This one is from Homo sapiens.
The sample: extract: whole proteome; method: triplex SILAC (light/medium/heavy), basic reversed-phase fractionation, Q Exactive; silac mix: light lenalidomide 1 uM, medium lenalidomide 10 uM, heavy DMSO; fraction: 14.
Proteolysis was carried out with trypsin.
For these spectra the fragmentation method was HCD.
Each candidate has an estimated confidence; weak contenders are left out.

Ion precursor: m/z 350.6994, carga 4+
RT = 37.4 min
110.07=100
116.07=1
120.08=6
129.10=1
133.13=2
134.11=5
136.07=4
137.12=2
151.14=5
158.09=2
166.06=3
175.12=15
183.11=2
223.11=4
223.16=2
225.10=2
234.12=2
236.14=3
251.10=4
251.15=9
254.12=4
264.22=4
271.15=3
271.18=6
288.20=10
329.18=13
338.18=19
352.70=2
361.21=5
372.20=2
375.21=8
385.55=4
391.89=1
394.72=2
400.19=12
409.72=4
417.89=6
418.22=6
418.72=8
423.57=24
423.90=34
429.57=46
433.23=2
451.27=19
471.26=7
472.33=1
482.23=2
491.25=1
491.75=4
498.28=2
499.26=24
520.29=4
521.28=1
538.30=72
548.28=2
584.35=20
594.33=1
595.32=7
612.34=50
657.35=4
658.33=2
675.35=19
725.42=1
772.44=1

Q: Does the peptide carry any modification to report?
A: Nope.

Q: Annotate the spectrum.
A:
110.07 → imm H
136.07 → imm Y
158.09 → y1-NH3
175.12 → y1
223.11 → int SY-CO
223.16 → int LH-CO
225.10 → int HS
251.10 → int SY
251.15 → int LH
271.15 → int NR
271.18 → y2-NH3
288.20 → y2
329.18 → y5-H2O++
338.18 → y5++
394.72 → y6++
400.19 → int NRE
429.57 → y10+++
451.27 → y3
499.26 → int NREV
520.29 → y4-H2O
538.30 → y4
548.28 → b9-NH3++
584.35 → a5
594.33 → b5-H2O
595.32 → b5-NH3
612.34 → b5
657.35 → y5-H2O
658.33 → y5-NH3
675.35 → y5
725.42 → b6

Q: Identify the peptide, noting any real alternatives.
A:
* INREVLHSYLR: 99%

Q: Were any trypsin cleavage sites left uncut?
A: Cleavage did not occur after R3; the total is 1.

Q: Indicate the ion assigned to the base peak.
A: Ion: imm H. m/z: 110.07. Corresponds to the immonium ion of histidine.

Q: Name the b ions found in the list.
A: b5 and b6.